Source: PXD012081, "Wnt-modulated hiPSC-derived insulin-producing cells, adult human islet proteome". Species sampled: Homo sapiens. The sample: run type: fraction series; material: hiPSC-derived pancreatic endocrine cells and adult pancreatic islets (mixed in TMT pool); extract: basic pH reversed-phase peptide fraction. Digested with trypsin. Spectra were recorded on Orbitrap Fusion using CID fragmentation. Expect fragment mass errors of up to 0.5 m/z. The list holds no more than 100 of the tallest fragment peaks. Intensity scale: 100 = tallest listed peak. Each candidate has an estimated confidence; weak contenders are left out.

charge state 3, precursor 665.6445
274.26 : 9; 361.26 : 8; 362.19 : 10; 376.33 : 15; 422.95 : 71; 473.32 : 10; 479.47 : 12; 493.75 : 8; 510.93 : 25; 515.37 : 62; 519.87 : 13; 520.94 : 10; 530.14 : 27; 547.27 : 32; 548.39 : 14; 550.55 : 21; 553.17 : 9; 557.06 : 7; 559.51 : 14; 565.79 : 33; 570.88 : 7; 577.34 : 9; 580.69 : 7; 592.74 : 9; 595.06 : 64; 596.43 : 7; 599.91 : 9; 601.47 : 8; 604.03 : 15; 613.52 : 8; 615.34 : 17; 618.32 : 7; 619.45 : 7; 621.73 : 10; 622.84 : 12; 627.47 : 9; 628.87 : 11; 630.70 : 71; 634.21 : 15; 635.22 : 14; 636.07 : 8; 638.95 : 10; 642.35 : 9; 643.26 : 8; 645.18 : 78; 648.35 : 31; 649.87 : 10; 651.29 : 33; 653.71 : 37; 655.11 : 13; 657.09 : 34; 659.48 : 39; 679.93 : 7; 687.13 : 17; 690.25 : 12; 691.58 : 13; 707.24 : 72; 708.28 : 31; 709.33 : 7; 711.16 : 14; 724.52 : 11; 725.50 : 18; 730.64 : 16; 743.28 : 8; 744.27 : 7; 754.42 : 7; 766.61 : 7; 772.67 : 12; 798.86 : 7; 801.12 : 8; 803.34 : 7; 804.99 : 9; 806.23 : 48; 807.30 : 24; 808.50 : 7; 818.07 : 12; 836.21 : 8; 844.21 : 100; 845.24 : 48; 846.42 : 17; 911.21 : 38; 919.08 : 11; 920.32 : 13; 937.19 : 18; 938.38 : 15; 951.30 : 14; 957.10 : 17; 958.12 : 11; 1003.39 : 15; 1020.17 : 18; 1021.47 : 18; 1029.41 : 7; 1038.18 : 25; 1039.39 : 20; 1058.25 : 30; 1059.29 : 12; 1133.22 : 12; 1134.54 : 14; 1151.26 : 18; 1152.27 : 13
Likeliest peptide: [+229.1629]-NWEFMTIHC[+57.0215]WGER
Confidence: high, 99%
Other possibilities: none
PTMs: a TMT 6/10/11-plex tag on the N-terminus and carbamidomethylation on C9
Chemical formula: C87[13C]4H128N23[15N]O23S2
Theoretical neutral mass: 1993.9130 Da
Precursor mass error: -0.7 ppm
Explained intensity: 37%
Protein match: Proprotein convertase subtilisin/kexin type 5 (PCSK5, Q92824)
Location: 551-563
Fragment annotation: 422.95 = y6²⁺, 519.87 = b6²⁺, 547.27 = y4, 548.39 = y4 iso1, 595.06 = y9²⁺, 645.18 = b8²⁺, 707.24 = y5, 708.28 = y5 iso1, 806.23 = b4, 807.30 = b4 iso1, 844.21 = y6, 845.24 = y6 iso1, 911.21 = b12²⁺, 920.32 = b5-NH3, 937.19 = b5, 1058.25 = y8, 1059.29 = y8 iso1